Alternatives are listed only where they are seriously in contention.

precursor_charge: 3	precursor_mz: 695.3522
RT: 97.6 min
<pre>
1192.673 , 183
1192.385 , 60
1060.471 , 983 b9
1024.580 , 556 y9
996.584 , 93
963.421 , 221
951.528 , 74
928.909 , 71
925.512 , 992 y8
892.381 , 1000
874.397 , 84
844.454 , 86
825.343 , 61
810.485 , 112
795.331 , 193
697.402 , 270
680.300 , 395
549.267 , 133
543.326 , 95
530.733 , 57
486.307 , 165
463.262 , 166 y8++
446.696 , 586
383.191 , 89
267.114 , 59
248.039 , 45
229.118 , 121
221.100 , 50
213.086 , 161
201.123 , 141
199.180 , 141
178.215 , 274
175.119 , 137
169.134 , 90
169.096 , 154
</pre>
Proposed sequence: EDRESLQMAVGPFLHILE
ID confidence: 0.60

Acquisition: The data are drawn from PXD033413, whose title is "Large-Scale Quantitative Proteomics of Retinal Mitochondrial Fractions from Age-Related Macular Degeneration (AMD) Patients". This sample is of Homo sapiens origin. The sample: material: retinal pigment epithelium, organelle-enriched fraction; clinical group: early AMD (Minnesota Grading System stage 2). Peptides were produced with trypsin as the protease. The instrument used was Orbitrap Fusion Lumos.